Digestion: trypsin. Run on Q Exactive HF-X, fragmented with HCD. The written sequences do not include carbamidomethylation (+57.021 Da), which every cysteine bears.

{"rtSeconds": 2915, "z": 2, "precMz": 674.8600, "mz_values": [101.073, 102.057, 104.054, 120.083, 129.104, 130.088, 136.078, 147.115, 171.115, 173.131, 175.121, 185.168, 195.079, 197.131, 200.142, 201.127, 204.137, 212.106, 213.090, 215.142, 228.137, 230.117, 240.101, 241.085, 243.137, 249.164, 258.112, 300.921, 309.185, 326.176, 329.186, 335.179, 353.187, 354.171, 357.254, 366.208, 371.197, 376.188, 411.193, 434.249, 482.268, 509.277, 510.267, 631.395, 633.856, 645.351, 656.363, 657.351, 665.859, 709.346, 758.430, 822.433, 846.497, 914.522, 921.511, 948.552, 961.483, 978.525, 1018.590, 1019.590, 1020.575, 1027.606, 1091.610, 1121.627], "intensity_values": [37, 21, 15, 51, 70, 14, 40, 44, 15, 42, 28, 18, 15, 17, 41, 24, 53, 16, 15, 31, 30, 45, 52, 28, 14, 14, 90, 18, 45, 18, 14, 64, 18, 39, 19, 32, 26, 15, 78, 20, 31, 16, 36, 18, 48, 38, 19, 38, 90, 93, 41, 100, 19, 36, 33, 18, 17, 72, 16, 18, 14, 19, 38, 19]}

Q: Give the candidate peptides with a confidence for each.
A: QEIGVIGM[+15.9949]AVMGK
How sure: 0.99
Other contenders: nothing close

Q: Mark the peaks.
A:
mz,ion
101.073,a1
102.057,Imm-E
104.054,Imm-M
129.104,y1-H2O
130.088,y1-NH3
147.115,y1
171.115,int. IG
204.137,y2
215.142,int. EI-CO
230.117,a2
240.101,b2-H2O
241.085,b2-NH3
243.137,int. EI
258.112,b2
335.179,y3
353.187,b3-H2O
354.171,b3-NH3
371.197,b3
411.193,b4-NH3
434.249,y4
509.277,b5-H2O
510.267,b5-NH3
645.351,y7-CH4SO
665.859,precursor-H2O^2+
709.346,y7
758.430,y8-CH4SO
822.433,y8
914.522,y10-CH4SO
978.525,y10
1027.606,y11-CH4SO
1091.610,y11

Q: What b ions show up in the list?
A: b2 and b3.

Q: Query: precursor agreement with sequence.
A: Theoretical m/z = 674.8518, thus error = +12.2 ppm.

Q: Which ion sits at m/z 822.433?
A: m/z: 822.433 | Ion: y8 | Description: the last 8 residues (IGMAVMGK), charge 1+